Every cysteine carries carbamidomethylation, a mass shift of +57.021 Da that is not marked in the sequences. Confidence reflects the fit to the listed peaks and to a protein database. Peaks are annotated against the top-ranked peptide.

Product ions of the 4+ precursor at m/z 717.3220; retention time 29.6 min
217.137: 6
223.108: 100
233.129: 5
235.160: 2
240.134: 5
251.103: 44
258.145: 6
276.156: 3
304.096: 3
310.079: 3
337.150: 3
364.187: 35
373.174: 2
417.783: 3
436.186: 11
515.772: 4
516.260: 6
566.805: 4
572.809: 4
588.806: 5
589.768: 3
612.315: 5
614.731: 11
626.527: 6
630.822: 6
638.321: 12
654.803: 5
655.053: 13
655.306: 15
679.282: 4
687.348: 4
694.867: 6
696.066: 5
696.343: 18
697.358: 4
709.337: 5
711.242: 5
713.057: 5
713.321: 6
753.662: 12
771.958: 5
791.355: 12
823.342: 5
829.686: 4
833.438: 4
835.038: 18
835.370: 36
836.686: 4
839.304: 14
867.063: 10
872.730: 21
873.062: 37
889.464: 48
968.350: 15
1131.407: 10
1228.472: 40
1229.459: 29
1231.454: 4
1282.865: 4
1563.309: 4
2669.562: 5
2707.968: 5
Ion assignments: y2 (276.156); y3 (436.186); y5 (679.282); y6 (839.304); y7 (968.350); y8 (1131.407); y9 (1228.472); y9++ (614.731); y18+++ (753.662); y19+++ (791.355); y20+++ (835.038); y20++++ (626.527); y21+++ (872.730); y21++++ (654.803); b2 (251.103); b3 (364.187); b10++ (612.315); y2-H2O (258.145); a2 (223.108); y21++++ 13C (655.053); y21++++ 13C2 (655.306); y20+++ 13C (835.370); y21+++ 13C (873.062)
Rank 1: SYLMLHQRGHTGEKPYECNECEK, 0.99
Intensity explained: 64% | Protein match: Zinc finger protein 182 (ZNF182, P17025) | Residues: 471-493 | Precursor neutral mass: 2865.259 Da | Order not shown by the fragments: S1-Y2, H6-H10, T11-K14, N19-E20, E22-K23

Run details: organism=Homo sapiens. Experimental condition: strain: U2OS; treatment: untreated; time: 0 h; extract: His10-SUMO-2 conjugate purification (denaturing). The sample was digested using trypsin. The data were collected using HCD fragmentation.